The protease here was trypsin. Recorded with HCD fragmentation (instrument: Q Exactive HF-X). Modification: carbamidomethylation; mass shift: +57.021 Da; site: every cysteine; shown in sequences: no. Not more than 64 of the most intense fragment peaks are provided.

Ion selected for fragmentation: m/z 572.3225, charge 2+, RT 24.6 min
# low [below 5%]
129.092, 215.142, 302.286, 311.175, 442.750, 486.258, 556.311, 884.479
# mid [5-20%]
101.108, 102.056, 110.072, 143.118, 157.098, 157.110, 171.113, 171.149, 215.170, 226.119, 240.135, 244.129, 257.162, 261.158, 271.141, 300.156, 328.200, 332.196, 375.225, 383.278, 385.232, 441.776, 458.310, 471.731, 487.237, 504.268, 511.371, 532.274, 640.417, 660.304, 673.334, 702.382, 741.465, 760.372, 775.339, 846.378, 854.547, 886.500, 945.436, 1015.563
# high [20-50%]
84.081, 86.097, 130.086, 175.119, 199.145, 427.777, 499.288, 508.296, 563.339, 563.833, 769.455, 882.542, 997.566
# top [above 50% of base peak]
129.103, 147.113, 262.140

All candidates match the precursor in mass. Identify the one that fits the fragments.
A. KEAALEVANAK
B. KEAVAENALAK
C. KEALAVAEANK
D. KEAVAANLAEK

(C)
b and y ions matched in the spectrum: 3 for A, 3 for B, 6 for C and 3 for D.

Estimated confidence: secure
Assignments: y1 = 147.113; y2 = 261.158; y3 = 332.196; y5 = 532.274; y7 = 702.382; y9 = 886.500; y1-H2O = 129.103; y1-NH3 = 130.086; y2-NH3 = 244.129; b2-H2O = 240.135; b3-H2O = 311.175; a1 = 101.108; immonium K-NH3 = 84.081; immonium L/I = 86.097; immonium E = 102.056
Another precursor seems to contribute: RLLKEEIDK [z=2] - y2 = 262.140; y3 = 375.225; b3 = 383.278; y4 = 504.268; b4 = 511.371; b5 = 640.417; b6 = 769.455; b7 = 882.542; b8 = 997.566